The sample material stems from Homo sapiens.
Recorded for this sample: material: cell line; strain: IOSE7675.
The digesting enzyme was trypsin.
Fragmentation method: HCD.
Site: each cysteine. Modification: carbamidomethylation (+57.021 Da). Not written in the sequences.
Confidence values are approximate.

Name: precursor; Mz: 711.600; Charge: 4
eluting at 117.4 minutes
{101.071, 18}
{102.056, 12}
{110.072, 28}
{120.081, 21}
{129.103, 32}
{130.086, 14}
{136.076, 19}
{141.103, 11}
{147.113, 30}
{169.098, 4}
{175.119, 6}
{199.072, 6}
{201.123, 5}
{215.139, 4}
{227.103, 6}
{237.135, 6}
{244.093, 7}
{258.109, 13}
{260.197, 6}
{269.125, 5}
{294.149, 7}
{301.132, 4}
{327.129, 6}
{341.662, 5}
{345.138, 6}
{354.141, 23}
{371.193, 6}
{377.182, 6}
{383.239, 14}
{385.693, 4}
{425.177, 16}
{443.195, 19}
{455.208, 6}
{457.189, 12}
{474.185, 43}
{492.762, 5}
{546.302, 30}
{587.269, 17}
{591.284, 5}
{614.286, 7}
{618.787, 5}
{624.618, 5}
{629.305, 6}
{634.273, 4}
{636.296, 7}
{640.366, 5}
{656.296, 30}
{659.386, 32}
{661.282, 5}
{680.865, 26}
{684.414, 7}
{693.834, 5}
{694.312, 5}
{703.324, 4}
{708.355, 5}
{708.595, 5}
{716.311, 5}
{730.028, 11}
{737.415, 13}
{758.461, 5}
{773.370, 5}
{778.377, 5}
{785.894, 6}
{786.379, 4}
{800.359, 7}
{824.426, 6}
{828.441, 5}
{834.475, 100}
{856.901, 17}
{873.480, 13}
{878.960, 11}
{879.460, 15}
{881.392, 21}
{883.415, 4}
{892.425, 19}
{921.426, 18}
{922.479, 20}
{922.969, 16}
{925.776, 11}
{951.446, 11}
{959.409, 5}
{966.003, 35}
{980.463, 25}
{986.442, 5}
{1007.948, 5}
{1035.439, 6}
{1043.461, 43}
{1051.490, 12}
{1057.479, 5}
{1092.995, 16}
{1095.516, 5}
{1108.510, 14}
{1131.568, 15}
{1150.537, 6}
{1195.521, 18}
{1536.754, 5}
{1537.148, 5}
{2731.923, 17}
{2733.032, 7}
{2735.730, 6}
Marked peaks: 102.056 = immonium E, 110.072 = immonium H, 129.103 = y1-H2O, 130.086 = y1-NH3, 136.076 = immonium Y, 141.103 = a2, 147.113 = y1, 169.098 = b2, 377.182 = b7^2, 383.239 = y3, 457.189 = b8^2, 492.762 = y8-H2O^2, 546.302 = y4, 656.296 = b6, 659.386 = y5, 693.834 = y24^4, 716.311 = b13^2, 730.028 = y19^3, 758.461 = y6, 800.359 = b15^2, 828.441 = y14^2, 856.901 = b16^2, 873.480 = y7, 878.960 = y15^2, 879.460 = y15^2 iso1, 892.425 = y23^3, 921.426 = b17^2, 922.479 = y16^2, 966.003 = y17^2, 1043.461 = b19^2, 1092.995 = b20^2, 1131.568 = y9, 1150.537 = y20-NH3^2
Assignment: APSRDEPCSSTSRPALEEDVIYHVK, almost certain
Theoretical neutral mass: 2842.3556 Da
Intensity explained: 43%
Backbone bonds with an ion: 18 of 24
Organism: Homo sapiens
Residues whose order the peaks leave open: S3-E6, S12-R13, P14-A15, H23-V24
Likely also present: EGGAGAVDEDDFIK, charge 2, m/z 711.82; its peaks: 244.093 = b3, 260.197 = y2, 881.392 = y7, 1051.490 = y9, 1108.510 = y10